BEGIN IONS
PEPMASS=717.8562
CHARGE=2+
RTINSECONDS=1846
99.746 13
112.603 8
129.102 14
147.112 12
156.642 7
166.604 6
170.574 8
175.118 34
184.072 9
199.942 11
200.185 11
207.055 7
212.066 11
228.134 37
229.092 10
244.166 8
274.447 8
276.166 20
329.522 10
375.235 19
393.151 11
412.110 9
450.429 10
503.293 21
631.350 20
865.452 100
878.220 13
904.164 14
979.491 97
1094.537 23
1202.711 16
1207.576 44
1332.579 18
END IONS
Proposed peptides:
* INNNNFSQQVTR (very high)
PTMs: none; Formula: C59H95N21O21; Monoisotopic mass: 1433.7011 Da; Error: -2.3 ppm; Explained intensity: 61%; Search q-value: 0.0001
Peaks accounted for:
ion	m/z
y1	175.118
b2	228.134
int NN	229.092
y2	276.166
y3	375.235
y4	503.293
y5	631.350
y7	865.452
y8	979.491
y10	1207.576

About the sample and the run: The sample is from Schistosoma mansoni. For digestion, trypsin was used. MS used: Q Exactive HF.